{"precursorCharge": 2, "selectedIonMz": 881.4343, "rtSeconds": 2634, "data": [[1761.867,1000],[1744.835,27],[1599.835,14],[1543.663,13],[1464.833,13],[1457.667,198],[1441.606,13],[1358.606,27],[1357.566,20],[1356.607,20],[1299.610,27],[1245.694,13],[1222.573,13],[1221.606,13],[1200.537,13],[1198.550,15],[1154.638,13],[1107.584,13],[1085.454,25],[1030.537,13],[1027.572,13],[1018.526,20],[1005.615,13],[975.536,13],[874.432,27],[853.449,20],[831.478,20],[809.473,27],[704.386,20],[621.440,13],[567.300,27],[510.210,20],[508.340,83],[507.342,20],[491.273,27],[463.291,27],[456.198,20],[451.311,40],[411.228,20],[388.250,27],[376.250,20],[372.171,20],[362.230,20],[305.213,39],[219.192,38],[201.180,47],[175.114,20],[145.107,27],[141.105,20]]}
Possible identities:
  [iTRAQ8plex]-TGTLTTNQMSVC[Methylthio]R (90%)
Mods: an iTRAQ 8-plex tag on the N-terminus and methylthio (MMTS) blocking on C12; Formula: C63[13C]7H124N21[15N]O24S3; Calculated mass: 1760.8526 Da; Precursor mass error: +0.8 ppm; Matched intensity: 52%; Observed mass: 1760.854 Da
Peaks accounted for: intact tag 305.213, y(4) 510.210, b(7)-H2O 975.536, y(9) 1085.454, y(10) 1198.550, y(11) 1299.610, y(12) 1356.607, precursor 1761.867

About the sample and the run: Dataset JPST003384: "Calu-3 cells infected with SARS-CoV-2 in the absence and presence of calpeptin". The sample derives from Homo sapiens. Conditions of this sample: strain: Calu-3; material: cells. Proteolytic enzyme: trypsin. What were the spectra measured on? TripleTOF 5600.